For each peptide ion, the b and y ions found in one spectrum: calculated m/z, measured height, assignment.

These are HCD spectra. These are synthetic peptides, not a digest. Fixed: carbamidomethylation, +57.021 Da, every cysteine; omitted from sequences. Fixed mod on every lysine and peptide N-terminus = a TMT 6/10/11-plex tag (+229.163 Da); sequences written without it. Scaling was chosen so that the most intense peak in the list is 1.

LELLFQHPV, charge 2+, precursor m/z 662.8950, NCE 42
215.1390,0.86 = y2; 343.2543,0.17 = b1;
352.1979,0.05 = y3; 472.2969,0.57 = b2;
585.3809,0.84 = b3; 698.4650,1.00 = b4;
845.5334,0.41 = b5; 973.5920,0.19 = b6

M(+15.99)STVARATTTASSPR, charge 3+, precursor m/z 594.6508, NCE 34
175.1190,0.33 = y1; 446.2496,0.67 = b6^2+;
517.2729,0.33 = y5; 618.3206,0.33 = y6;
659.8573,1.00 = y13^2+; 664.3537,0.33 = b4;
703.3734,1.00 = y14^2+; 719.3682,0.33 = y7;
755.8903,0.67 = b13^2+; 891.4531,0.33 = y9

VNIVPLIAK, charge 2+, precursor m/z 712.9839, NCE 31
329.2386,0.23 = b1; 376.2757,0.12 = y1;
385.7705,0.01 = y5^2+; 443.2816,0.15 = b2;
447.3128,0.16 = y2; 556.3656,0.36 = b3;
560.3969,0.07 = y3; 655.4340,0.80 = b4;
673.4810,0.03 = y4; 770.5338,1.00 = y5;
865.5709,0.05 = b6; 869.6022,0.20 = y6;
978.6549,0.07 = b7; 982.6862,0.05 = y7;
1049.6920,0.04 = b8; 1096.7291,0.15 = y8

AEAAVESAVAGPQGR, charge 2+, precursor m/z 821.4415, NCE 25
175.1190,0.19 = y1; 232.1404,0.10 = y2;
301.2073,0.60 = b1; 430.2499,0.97 = b2;
457.2518,0.21 = y4; 501.2870,0.62 = b3;
514.2732,0.57 = y5; 571.3016,0.03 = y12^2+;
572.3242,0.70 = b4; 585.3104,0.48 = y6;
671.3926,0.69 = b5; 684.3787,0.23 = y7;
755.4158,0.21 = y8; 800.4351,1.00 = b6;
842.4479,0.78 = y9; 887.4672,0.23 = b7;
958.5043,0.30 = b8; 971.4905,0.65 = y10;
1057.5728,0.55 = b9; 1070.5588,0.45 = y11;
1128.6099,0.56 = b10; 1141.5961,0.42 = y12;
1185.6312,0.28 = b11; 1212.6332,0.57 = y13;
1341.6757,0.38 = y14

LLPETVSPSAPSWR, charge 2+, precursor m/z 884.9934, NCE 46
175.1190,0.35 = y1; 343.2543,1.00 = b1;
361.1983,0.06 = y2; 448.2303,0.02 = y3;
456.3383,0.32 = b2; 545.2831,0.13 = y4;
616.3202,0.05 = y5; 682.4337,0.07 = b4;
703.3522,0.02 = y6; 800.4050,0.08 = y7;
882.5498,0.01 = b6; 887.4370,0.04 = y8;
969.5818,0.01 = b7; 986.5054,0.02 = y9;
1087.5531,0.02 = y10; 1313.6484,0.04 = y12

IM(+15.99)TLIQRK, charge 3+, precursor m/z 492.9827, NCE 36
266.6920,0.07 = y2^2+; 330.7213,0.11 = y3^2+;
343.2543,0.32 = b1; 376.2757,0.89 = y1;
387.2634,0.07 = y4^2+; 443.8054,1.00 = y5^2+;
490.2897,0.11 = b2; 494.3293,0.21 = y6^2+;
551.3362,0.07 = b7^2+; 567.8469,0.07 = y7^2+;
591.3373,0.39 = b3; 704.4214,0.29 = b4;
773.5195,0.04 = y4; 817.5055,0.07 = b5

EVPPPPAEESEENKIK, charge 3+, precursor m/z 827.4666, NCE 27
359.2128,0.29 = b1; 376.2757,0.13 = y1;
423.8125,0.01 = y3^2+; 458.2812,0.91 = b2;
480.8340,0.10 = y4^2+; 489.3598,0.05 = y2;
545.3552,0.06 = y5^2+; 555.3340,0.09 = b3;
653.3926,0.10 = y7^2+; 717.9139,0.07 = y8^2+;
817.9537,0.03 = y10^2+; 846.6177,0.02 = y3;
866.4801,0.03 = y11^2+; 915.0065,0.25 = y12^2+;
960.6606,0.02 = y4; 963.5328,0.24 = y13^2+;
996.5200,0.07 = b14^2+; 1012.0592,1.00 = y14^2+;
1053.0620,0.05 = b15^2+; 1061.5934,0.06 = y15^2+

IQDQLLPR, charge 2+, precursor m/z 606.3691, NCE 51
175.1190,0.39 = y1; 272.1717,0.31 = y2;
343.2543,0.40 = b1; 385.2558,0.07 = y3;
471.3128,0.27 = b2; 498.3398,0.04 = y4;
586.3398,1.00 = b3; 626.3984,0.16 = y5;
714.3984,0.31 = b4; 827.4824,0.02 = b5;
869.4839,0.01 = y7

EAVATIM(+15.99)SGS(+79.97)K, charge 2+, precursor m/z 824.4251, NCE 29
359.2128,0.63 = b1; 376.2757,1.00 = y1;
430.2499,0.77 = b2; 529.3184,0.99 = b3;
543.2741,0.08 = y2; 600.3555,0.75 = b4;
701.4031,0.62 = b5; 814.4872,0.46 = b6;
834.3630,0.09 = y5; 961.5226,0.15 = b7;
1119.5319,0.06 = y8

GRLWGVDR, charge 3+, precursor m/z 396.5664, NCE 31
175.1190,1.00 = y1; 195.1108,0.02 = y3^2+;
222.1500,0.30 = b2^2+; 278.6920,0.03 = b3^2+;
287.1917,0.05 = b1; 290.1459,0.12 = y2;
371.7317,0.03 = b4^2+; 373.2032,0.02 = y6^2+;
389.2143,0.14 = y3; 400.2425,0.17 = b5^2+;
443.2928,0.02 = b2; 446.2358,0.98 = y4;
449.7767,0.17 = b6^2+; 451.2538,0.04 = y7^2+;
507.2901,0.86 = b7^2+; 632.3151,0.35 = y5;
745.3992,0.14 = y6

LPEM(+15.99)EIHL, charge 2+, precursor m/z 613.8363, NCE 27
269.1608,0.86 = y2; 343.2543,0.22 = b1;
382.2449,0.14 = y3; 511.2875,0.02 = y4;
548.2889,1.00 = b7^2+; 569.3496,0.08 = b3;
658.3229,0.02 = y5; 716.3850,0.03 = b4;
845.4276,0.30 = b5; 884.4182,0.12 = y7;
958.5117,0.51 = b6

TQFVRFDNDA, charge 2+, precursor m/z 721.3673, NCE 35
205.0819,0.06 = y2; 319.1248,0.03 = y3;
331.2179,0.23 = b1; 431.2608,0.27 = b5^2+;
459.2765,0.22 = b2; 504.7950,0.03 = b6^2+;
562.3085,1.00 = b7^2+; 606.3448,0.44 = b3;
619.3300,0.18 = b8^2+; 676.8434,0.75 = b9^2+;
705.4133,0.32 = b4; 737.3213,0.05 = y6;
836.3897,0.04 = y7; 983.4581,0.06 = y8;
1111.5167,0.09 = y9

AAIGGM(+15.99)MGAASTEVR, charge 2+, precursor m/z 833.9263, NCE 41
175.1190,0.55 = y1; 274.1874,0.67 = y2;
301.2073,0.75 = b1; 372.2444,1.00 = b2;
403.2299,0.09 = y3; 485.3285,0.33 = b3;
504.2776,0.06 = y4; 542.3500,0.12 = b4;
591.3097,0.09 = y5; 599.3714,0.20 = b5;
662.3468,0.06 = y6; 733.3839,0.04 = y7;
746.4068,0.07 = b6; 790.4053,0.13 = y8;
921.4459,0.09 = y9; 1005.5059,0.03 = b9

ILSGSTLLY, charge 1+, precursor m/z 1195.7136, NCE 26
343.2543,0.16 = b1; 456.3383,0.15 = b2;
543.3704,0.12 = b3; 600.3918,0.07 = b4;
687.4238,0.14 = b5; 788.4716,0.29 = b6;
901.5556,0.68 = b7; 1014.6396,1.00 = b8